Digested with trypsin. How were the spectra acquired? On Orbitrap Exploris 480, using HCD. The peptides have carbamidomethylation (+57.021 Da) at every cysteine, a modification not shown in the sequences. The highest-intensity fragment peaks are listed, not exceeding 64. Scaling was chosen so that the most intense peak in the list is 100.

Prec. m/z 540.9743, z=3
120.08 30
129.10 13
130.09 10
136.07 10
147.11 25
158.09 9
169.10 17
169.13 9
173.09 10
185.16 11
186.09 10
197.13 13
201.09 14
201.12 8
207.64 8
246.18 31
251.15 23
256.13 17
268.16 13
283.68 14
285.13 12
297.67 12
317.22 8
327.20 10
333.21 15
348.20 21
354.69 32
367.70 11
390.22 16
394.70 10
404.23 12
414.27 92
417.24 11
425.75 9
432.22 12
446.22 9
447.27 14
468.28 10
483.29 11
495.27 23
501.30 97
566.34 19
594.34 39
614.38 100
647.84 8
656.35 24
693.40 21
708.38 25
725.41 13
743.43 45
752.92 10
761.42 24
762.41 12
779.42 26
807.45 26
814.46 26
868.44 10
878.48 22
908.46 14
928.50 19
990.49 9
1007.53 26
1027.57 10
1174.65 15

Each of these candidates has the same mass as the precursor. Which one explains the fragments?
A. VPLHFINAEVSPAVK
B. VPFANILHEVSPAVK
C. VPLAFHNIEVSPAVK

Candidate A.

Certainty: 0.99
Peak assignments: 501.30 y5, 414.27 y4, 594.34 b5, 246.18 y2, 120.08 imm(F), 147.11 y1, 656.35 y12^2, 761.42 y14^2, 495.27 internal PLHF, 251.15 y5^2, 348.20 internal PLH, 566.34 a5, 256.13 internal SPA, 1174.65 y11, 447.27 b4, 268.16 internal PAV, 197.13 b2, 129.10 y1-H2O, 297.67 b5^2, 483.29 y5-H2O, 1027.57 y10, 130.09 y1-NH3, 169.13 a2, 207.64 y4^2, 647.84 y12-NH3^2, 317.22 y3